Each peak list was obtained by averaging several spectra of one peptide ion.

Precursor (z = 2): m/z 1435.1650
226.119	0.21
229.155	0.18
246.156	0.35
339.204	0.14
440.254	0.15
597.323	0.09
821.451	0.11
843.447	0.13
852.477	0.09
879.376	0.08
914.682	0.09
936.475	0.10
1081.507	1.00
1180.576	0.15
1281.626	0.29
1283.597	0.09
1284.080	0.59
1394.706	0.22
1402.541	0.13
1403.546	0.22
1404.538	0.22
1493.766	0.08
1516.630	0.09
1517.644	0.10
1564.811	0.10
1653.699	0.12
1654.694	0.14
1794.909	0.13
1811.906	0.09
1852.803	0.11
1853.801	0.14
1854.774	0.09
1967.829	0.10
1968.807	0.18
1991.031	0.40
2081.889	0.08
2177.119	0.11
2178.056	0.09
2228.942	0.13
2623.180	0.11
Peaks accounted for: {"y2+": 246.156, "internal PQI": 339.204, "y7+": 821.451, "y8+": 936.475, "y16+": 1854.774}
First choice: TTVPQIFIDAQHIGGC[Carbamidomethyl]D[Phospho]DLYALDAR - 60%

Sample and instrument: Source organism: Escherichia coli. The peptide ions were fragmented by HCD.